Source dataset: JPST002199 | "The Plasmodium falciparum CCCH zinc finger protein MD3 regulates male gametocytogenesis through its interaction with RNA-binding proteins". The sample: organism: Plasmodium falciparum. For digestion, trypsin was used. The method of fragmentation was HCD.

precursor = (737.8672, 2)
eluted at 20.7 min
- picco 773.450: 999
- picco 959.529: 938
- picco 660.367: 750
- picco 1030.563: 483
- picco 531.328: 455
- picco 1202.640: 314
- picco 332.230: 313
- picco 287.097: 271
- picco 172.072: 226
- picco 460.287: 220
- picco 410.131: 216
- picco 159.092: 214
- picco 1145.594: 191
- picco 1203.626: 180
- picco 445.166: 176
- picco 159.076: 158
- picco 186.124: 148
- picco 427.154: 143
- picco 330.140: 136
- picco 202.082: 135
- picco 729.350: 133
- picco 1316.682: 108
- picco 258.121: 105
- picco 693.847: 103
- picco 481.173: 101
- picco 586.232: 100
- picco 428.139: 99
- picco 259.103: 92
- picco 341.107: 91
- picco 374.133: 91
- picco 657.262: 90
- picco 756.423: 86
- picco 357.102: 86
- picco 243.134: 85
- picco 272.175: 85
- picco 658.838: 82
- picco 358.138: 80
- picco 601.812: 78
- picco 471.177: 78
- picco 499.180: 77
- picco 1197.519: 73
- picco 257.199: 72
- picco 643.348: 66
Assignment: ASNGDAWIEAQGKK
P(correct): 99%
Competing matches: none found
Chemical formula: C63H99N19O22 | Error: -0.9 ppm | Backbone bonds with an ion: 10 of 13 | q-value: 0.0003 | Stretches of unproven order: A1-S2, G12-K14
Fragment assignments: y7 = 773.450, y8 = 959.529, y6 = 660.367, y9 = 1030.563, y5 = 531.328, y3 = 332.230, int(NGD) = 287.097, int(NG) = 172.072, y4 = 460.287, W immonium = 159.092, y10 = 1145.594, b5 = 445.166, b2 = 159.076, int(GK) = 186.124, b5-H2O = 427.154, b4 = 330.140, int(SN) = 202.082, prec-NH3^2 = 729.350, int(AW) = 258.121, b5-NH3 = 428.139, int(SNG) = 259.103, int(SNGD) = 374.133, y7-NH3 = 756.423, int(IE) = 243.134, y12^2 = 658.838, int(NGDA) = 358.138, y11^2 = 601.812, b6-NH3 = 499.180, y2-H2O = 257.199, y6-NH3 = 643.348